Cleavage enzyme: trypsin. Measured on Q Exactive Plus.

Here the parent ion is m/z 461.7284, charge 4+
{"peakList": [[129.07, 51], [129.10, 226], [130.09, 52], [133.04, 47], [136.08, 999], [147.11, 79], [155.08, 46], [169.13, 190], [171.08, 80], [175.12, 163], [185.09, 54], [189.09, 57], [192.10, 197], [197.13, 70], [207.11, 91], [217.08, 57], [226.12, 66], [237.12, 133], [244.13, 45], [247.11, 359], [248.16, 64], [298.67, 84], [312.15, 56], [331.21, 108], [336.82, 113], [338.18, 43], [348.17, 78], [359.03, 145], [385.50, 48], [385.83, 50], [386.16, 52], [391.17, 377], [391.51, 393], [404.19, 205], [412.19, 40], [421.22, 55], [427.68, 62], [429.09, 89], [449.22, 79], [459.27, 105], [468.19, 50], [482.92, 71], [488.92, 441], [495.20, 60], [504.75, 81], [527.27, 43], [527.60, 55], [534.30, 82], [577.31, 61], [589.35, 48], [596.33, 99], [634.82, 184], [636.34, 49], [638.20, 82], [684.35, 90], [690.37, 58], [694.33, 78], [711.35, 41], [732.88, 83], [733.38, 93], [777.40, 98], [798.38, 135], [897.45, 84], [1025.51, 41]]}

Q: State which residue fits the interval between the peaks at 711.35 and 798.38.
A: Observed 87.03, residue mass 87.03, matched to serine (S).

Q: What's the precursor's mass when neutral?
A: Take the m/z, subtract 1.00728, multiply what remains by 4, and you get 1842.884 Da.

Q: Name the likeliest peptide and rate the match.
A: YTDPVDKQVSDHQGVR (almost certain, 99%)

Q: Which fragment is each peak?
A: 136.08 is imm Y | 169.13 is internal PV-CO | 175.12 is y1 | 189.09 is internal TD-CO | 197.13 is internal PV | 217.08 is internal TD | 237.12 is a2 | 244.13 is internal DK | 247.11 is b2-H2O | 298.67 is y5++ | 312.15 is internal DPV | 331.21 is y3 | 459.27 is y4 | 488.92 is y13+++ | 504.75 is y9-NH3++ | 527.27 is y14+++ | 527.60 is y14+++ M+1 | 577.31 is y10++ | 596.33 is y5 | 634.82 is y11++ | 684.35 is y12++ | 694.33 is y6-NH3 | 711.35 is y6 | 732.88 is y13++ | 733.38 is y13++ M+1 | 798.38 is y7 | 897.45 is y8 | 1025.51 is y9